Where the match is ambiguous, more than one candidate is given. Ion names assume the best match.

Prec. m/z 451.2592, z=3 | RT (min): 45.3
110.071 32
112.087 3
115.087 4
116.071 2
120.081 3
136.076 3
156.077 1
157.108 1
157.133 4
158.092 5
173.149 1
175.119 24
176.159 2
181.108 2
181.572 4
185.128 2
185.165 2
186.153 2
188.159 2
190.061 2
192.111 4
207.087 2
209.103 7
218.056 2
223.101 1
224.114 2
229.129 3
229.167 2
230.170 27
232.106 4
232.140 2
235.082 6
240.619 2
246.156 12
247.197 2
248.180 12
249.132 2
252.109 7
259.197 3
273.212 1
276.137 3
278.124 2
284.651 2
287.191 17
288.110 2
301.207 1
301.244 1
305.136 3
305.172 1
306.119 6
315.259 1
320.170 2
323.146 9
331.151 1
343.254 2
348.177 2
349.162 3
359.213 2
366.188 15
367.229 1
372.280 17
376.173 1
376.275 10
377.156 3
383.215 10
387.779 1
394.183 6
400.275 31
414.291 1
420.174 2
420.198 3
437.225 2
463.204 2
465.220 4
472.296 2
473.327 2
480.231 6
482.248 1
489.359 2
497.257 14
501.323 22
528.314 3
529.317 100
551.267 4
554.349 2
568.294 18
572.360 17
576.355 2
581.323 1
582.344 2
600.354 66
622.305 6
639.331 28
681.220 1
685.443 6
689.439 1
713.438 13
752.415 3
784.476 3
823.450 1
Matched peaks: 175.119 is y1 +R | 246.156 is y2 +A | 383.215 is y3 +H | 192.111 is y3^2+ | 497.257 is y4 +N | 249.132 is y4^2+ | 568.294 is y5 +A | 284.651 is y5^2+ | 639.331 is y6 +A | 320.170 is y6^2+ | 752.415 is y7 +L | 823.450 is y8 +A | 287.191 is b1 +[TMT6plex]-G | 400.275 is b2 +L | 529.317 is b3 +E | 600.354 is b4 +A | 713.438 is b5 +L | 784.476 is b6 +A | 157.108 is y1-H2O | 158.092 is y1-NH3 | 229.129 is y2-NH3 | 366.188 is y3-NH3 | 480.231 is y4-NH3 | 240.619 is y4-NH3^2+ | 551.267 is y5-NH3 | 276.137 is y5-NH3^2+ | 622.305 is y6-NH3 | 582.344 is b4-H2O | 259.197 is a1 | 372.280 is a2 | 501.323 is a3 | 572.360 is a4 | 685.443 is a5 | 157.133 is AL-CO internal | 181.108 is HA-CO internal | 185.128 is AL internal | 209.103 is HA internal | 224.114 is NH-CO internal | 252.109 is NH internal | 323.146 is ANH internal | 394.183 is AANH internal | 110.071 is Imm-H | 112.087 is Imm-R-NH3 | 230.170 is cleaved tag
Interpretation: [TMT6plex]-GLEALAANHAR
Assignment confidence: confident, 99%
Not ruled out: nothing close
Modified residues: a TMT 6/10/11-plex tag on the N-terminus; Chemical formula: C55[13C]4H99N18[15N]O17; Theoretical neutral mass: 1350.7571 Da; Share of listed intensity explained: 81%; Bonds covered: 10 of 10; Taxon: Mus musculus; Stretches of unproven order: none

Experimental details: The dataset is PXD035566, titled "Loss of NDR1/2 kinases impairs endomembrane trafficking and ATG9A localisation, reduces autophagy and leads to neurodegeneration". Organism of origin: Mus musculus. Peptides were produced with trypsin as the protease. Run on Orbitrap Eclipse, fragmented with HCD.